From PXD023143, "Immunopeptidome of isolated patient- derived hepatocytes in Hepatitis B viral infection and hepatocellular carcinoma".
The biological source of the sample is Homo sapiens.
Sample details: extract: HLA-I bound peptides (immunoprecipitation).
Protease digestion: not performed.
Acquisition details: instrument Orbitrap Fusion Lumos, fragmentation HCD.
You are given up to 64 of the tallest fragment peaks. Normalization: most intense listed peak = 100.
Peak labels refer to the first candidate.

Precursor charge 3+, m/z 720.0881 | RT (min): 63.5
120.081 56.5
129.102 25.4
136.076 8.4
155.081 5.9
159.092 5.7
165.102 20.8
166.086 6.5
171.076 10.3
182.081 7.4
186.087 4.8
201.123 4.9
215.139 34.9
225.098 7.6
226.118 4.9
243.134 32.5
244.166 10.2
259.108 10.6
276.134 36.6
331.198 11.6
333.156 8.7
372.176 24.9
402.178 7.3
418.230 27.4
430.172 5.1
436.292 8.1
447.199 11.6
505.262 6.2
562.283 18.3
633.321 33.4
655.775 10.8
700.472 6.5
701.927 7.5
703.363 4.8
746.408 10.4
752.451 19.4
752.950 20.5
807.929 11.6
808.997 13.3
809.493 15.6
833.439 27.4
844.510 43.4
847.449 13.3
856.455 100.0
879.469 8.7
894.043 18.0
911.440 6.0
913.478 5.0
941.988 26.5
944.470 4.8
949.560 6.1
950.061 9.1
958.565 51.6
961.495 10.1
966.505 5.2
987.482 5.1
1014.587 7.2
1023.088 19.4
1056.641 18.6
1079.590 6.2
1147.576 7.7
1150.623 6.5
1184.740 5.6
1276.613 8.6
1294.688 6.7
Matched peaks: 120.081 (imm(F)) | 129.102 (y1-H2O) | 215.139 (a2) | 243.134 (b2) | 244.166 (y2) | 331.198 (y3) | 372.176 (b3) | 700.472 (y6) | 701.927 (y13++) | 752.451 (y14++) | 752.950 (y14++ 13C) | 808.997 (y15++) | 809.493 (y15++ 13C) | 844.510 (y16++) | 894.043 (y17++) | 949.560 (y18-H2O++) | 950.061 (y18-H2O++ 13C) | 958.565 (y18++) | 1023.088 (y19++) | 1056.641 (y10) | 1184.740 (y11)
Proposed sequence: LEEVAITFAKGLADKKISPK - confident
Monoisotopic mass: 2157.2409 Da
Precursor mass error: +0.7 ppm
Intensity explained: 45%
Bonds covered: 12 of 19
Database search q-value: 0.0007